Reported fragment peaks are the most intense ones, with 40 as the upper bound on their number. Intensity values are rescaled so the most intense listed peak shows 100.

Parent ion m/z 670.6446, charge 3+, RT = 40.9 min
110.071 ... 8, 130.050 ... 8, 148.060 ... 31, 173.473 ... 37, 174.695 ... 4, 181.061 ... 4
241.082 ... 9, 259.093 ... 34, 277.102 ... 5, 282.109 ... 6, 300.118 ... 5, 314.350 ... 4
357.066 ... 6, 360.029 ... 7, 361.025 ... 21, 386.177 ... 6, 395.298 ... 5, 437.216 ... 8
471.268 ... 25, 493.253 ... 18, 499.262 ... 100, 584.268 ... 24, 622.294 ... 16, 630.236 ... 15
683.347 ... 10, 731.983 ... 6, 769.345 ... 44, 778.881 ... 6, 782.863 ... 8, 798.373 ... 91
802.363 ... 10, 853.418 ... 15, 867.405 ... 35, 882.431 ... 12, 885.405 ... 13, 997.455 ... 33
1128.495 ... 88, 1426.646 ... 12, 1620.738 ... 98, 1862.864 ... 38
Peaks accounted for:
  110.071 Imm-H
  130.050 y1-H2O
  148.060 y1
  259.093 y2-H2O
  277.102 y2
  282.109 int PSD-H2O
  300.118 int PSD
  386.177 b3
  437.216 int HGLE
  471.268 a4
  499.262 b4
  584.268 y5
  630.236 int PSDSQD
  683.347 b6
  769.345 y7
  798.373 b7
  802.363 b15-NH3++
  867.405 b16++
  882.431 y8
  885.405 b8
  997.455 y9
  1128.495 b10
  1426.646 b13
  1620.738 b15
  1862.864 b17
Call: DRNLPSDSQDLGQHGLEE
Match confidence: high, 99%
Error: +1.7 ppm
Explained intensity: 82%
Cleavages seen: 12 of 17
Protein match: Serglycin (SRGN, P10124)
Species: Homo sapiens

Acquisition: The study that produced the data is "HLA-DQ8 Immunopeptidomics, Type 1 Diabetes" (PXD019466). This sample is of Homo sapiens origin. Conditions of this sample: material: B lymphoblastoid cells (EBV-transformed), HLA-DQ8 immunopurified peptides; extract: anti-HLA-DQ immunoaffinity, acid elution. Take into account that no protease digestion was applied to these peptides. The instrument was Orbitrap Fusion.